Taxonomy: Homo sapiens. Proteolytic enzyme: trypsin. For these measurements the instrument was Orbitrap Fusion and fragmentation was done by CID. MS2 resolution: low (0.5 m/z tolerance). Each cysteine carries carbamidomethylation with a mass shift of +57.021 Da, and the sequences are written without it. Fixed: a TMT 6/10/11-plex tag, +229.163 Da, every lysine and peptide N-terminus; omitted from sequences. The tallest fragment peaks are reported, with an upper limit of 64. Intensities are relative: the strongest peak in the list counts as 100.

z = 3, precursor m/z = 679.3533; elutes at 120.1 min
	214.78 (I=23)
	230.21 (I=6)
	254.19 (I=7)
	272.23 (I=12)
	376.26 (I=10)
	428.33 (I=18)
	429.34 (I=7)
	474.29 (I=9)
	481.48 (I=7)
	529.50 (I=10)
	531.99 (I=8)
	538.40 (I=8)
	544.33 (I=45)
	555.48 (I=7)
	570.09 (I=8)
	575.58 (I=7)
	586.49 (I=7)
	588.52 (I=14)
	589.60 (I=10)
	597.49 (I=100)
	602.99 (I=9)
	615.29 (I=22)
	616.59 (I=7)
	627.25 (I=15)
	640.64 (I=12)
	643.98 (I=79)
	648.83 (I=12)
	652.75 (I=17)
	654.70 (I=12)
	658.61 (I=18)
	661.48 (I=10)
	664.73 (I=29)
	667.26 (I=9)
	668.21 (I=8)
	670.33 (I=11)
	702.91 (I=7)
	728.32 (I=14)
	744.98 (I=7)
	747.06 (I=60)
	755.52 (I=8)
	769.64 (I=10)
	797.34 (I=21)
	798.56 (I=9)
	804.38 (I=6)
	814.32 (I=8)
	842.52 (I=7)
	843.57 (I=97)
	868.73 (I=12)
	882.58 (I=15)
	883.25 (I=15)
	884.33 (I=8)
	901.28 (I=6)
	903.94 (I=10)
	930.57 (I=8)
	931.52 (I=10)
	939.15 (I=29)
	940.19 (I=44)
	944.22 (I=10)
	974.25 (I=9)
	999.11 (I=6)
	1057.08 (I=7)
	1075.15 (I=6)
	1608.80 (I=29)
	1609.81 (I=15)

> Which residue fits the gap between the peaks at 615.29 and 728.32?
Taking the difference yields 113.03, in agreement with leucine or isoleucine (L/I), residue mass 113.08.

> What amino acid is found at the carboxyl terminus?
It is arginine (R).

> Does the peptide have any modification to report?
No, nothing to report.

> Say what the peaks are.
y3++ at 214.78 | y2-H2O at 254.19 | y2 at 272.23 | y3 at 428.33 | b2 at 429.34 | y8++ at 481.48 | b8-H2O++ at 529.50 | y9++ at 531.99 | b8++ at 538.40 | b3 at 544.33 | y10-H2O++ at 588.52 | y10++ at 597.49 | b9-H2O++ at 602.99 | b4 at 615.29 | b10++ at 640.64 | y11++ at 654.70 | b5 at 728.32 | y13++ at 747.06 | y14++ at 804.38 | b6 at 843.57 | y15++ at 868.73 | b14++ at 883.25 | b15++ at 931.52 | b13 at 1608.80 | b13 M+1 at 1609.81

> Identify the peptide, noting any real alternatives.
AQDALDMTFGLTDRPR
Confidence in the match: confident, 99%
Close rivals: none close

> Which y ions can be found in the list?
y2, y3, y8, y9, y10, y11, y13, y14 and y15.

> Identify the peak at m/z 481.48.
The ion observed at m/z 481.48 is y8++. It represents the last 8 residues (FGLTDRPR), charge 2+.

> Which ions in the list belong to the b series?
b2, b3, b4, b5, b6, b8, b10, b13, b14 and b15.

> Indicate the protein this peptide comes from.
Protein disulfide-isomerase A2 (PDIA2, Q13087), residues 194 to 209.